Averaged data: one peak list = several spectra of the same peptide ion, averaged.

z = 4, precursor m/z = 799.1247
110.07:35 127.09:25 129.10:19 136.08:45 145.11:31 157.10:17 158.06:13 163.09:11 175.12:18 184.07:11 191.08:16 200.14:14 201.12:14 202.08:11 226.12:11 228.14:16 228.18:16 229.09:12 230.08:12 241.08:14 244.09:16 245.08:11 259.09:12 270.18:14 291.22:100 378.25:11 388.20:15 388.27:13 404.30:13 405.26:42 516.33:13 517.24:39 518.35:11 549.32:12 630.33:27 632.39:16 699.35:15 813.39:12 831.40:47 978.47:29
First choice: (+144.10)-QDEISNFIQMEENINDHMNDNINK(+144.10)
Certainty: 0.90
Chemical formula: C127[13C]6H209N37[15N]2O48S2
Calculated monoisotopic mass: 3192.4696 Da
Bonds covered: 9 of 23
From protein: Eukaryotic translation initiation factor 2-alpha kinase 1 (eIK1, Q8IL26)
Residues: 342-365
Species: Plasmodium falciparum
Residues whose order the peaks leave open: Q1-D2, S5-N6, I8-D20
Peak annotations:
immonium H 110.07
cleaved tag 145.11
internal-SN-H2O 184.07
internal-NI-CO 200.14
internal-IS 201.12
internal-SN 202.08
internal-NI 228.14
internal-ND 230.08
internal-EE-H2O 241.08
internal-EN 244.09
internal-DE 245.08
internal-EE 259.09
y1 291.22
b2 388.20
y2 405.26
b3 517.24
y3 518.35
b4 630.33
y4 632.39
b5-H2O 699.35
b6-H2O 813.39
b6 831.40
b7 978.47

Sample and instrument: Species sampled: Plasmodium falciparum. Frag. method: HCD.